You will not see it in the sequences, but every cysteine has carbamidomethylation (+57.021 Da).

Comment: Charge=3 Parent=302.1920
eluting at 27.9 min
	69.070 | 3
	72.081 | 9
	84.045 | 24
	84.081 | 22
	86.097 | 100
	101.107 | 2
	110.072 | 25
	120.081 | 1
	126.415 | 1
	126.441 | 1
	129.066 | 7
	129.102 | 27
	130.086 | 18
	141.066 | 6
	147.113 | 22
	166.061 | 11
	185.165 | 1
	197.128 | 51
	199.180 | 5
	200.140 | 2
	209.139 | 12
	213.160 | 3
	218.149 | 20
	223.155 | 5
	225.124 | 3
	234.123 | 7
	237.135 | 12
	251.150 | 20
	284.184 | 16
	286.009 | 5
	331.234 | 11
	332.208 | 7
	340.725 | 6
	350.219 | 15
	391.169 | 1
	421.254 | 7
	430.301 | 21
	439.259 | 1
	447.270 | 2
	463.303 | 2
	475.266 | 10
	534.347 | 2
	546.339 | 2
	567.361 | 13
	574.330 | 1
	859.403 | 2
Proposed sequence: (-18.01)-ELIHVLAK [likely]
Neutral mass: 903.554 Da
Matched peaks:
	69.070 | 3 unknown
	72.081 | 9 imm. V
	84.045 | 24 a1
	84.081 | 22 imm. K-NH3
	86.097 | 100 imm. L/I
	101.107 | 2 imm. K
	110.072 | 25 imm. H
	120.081 | 1 unknown
	126.415 | 1 unknown
	126.441 | 1 unknown
	129.066 | 7 unknown
	129.102 | 27 y1-H2O
	130.086 | 18 y1-NH3
	141.066 | 6 unknown
	147.113 | 22 y1
	166.061 | 11 unknown
	185.165 | 1 int. VL-CO
	197.128 | 51 a2
	199.180 | 5 unknown
	200.140 | 2 y2-H2O
	209.139 | 12 int. HV-CO
	213.160 | 3 int. VL
	218.149 | 20 y2
	223.155 | 5 int. IH-CO
	225.124 | 3 b2
	234.123 | 7 unknown
	237.135 | 12 int. HV
	251.150 | 20 int. IH
	284.184 | 16 y5++
	286.009 | 5 unknown
	331.234 | 11 y3
	332.208 | 7 unknown
	340.725 | 6 y6++
	350.219 | 15 int. IHV
	391.169 | 1 unknown
	421.254 | 7 int. HVLA
	430.301 | 21 y4
	439.259 | 1 unknown
	447.270 | 2 a4
	463.303 | 2 int. LIHV
	475.266 | 10 b4
	534.347 | 2 unknown
	546.339 | 2 a5
	567.361 | 13 y5
	574.330 | 1 b5
	859.403 | 2 unknown

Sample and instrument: This one is from Sordaria macrospora. Sample details: strain: R19027 (wild type); genotype: wild type; genome: PRJNA391581; material: mycelium; time: 7 days; medium: BMM liquid medium; method: trypsin digestion, pH 8. The proteins had been digested by trypsin.